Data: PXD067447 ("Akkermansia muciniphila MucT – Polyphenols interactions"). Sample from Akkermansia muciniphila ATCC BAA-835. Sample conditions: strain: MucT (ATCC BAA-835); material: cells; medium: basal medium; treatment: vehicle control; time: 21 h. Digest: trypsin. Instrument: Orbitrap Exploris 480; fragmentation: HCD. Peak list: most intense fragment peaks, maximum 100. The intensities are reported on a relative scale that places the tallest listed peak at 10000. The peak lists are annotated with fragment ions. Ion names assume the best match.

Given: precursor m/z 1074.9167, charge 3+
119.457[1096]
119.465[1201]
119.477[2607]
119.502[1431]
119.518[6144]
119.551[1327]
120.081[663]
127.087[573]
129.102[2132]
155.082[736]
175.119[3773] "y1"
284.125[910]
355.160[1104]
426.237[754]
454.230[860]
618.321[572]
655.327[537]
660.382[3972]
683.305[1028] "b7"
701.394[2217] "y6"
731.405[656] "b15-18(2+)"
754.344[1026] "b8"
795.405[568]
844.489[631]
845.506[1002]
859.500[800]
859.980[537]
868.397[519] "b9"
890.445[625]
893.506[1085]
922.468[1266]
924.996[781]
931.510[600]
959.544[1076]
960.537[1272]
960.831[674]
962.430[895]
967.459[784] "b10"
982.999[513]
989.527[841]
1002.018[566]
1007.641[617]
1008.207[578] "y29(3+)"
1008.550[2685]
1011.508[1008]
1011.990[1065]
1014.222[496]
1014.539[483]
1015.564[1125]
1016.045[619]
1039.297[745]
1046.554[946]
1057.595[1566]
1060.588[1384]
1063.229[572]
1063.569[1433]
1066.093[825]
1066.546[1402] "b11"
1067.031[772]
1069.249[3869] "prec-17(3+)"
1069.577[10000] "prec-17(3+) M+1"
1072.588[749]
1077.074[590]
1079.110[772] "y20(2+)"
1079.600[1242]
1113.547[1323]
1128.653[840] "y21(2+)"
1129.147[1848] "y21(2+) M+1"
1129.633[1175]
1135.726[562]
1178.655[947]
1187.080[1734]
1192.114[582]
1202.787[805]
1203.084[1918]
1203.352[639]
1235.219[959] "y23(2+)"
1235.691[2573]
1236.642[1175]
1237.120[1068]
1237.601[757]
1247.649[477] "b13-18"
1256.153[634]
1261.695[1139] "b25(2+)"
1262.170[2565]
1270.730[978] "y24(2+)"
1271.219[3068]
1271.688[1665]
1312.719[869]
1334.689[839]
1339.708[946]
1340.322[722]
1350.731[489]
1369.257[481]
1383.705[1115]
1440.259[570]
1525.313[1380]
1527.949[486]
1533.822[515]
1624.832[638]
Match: SLGSSNHANVVKATLQALASLRTSDQVLADR - 60% or something unlisted - 40%